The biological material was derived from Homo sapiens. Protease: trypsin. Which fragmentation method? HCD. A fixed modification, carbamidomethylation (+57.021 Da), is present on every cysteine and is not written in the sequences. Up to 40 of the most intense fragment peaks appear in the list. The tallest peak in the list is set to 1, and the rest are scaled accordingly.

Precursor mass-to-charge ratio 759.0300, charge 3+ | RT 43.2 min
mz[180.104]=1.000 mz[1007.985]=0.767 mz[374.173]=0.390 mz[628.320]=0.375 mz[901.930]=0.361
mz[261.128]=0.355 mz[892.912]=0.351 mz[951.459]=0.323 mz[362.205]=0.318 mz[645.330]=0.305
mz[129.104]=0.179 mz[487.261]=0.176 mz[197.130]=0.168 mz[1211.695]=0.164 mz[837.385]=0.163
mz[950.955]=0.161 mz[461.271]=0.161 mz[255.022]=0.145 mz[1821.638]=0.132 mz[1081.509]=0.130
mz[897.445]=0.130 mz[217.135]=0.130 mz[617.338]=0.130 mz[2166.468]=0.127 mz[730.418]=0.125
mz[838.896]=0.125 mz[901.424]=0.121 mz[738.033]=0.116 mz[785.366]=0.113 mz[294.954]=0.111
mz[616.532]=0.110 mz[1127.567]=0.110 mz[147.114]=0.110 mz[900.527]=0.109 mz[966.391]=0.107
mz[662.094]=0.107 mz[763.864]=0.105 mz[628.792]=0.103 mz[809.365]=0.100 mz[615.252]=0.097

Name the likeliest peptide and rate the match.
LM(+15.99)NVQFQEDKESSFDVSQK (prob. 0.99)

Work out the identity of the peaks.
129.10: y_1-H2O | 147.11: y_1 | 197.13: b_2-CH4SO | 261.13: b_2 | 362.21: y_3 | 461.27: y_4 | 763.86: y_13++ | 837.39: y_14++ | 892.91: y_15-NH3++ | 897.45: y_8 | 901.42: y_15++ | 950.96: y_16++ | 951.46: y_16++ isotope | 1007.99: y_17++ | 1081.51: y_18++

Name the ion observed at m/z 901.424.
Assignment for m/z 901.424: y_15++, i.e. the last 15 residues (QFQEDKESSFDVSQK), charge 2+.

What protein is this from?
Centriolar and ciliogenesis-associated protein HYLS1 (HYLS1, Q96M11), residues 135 to 153.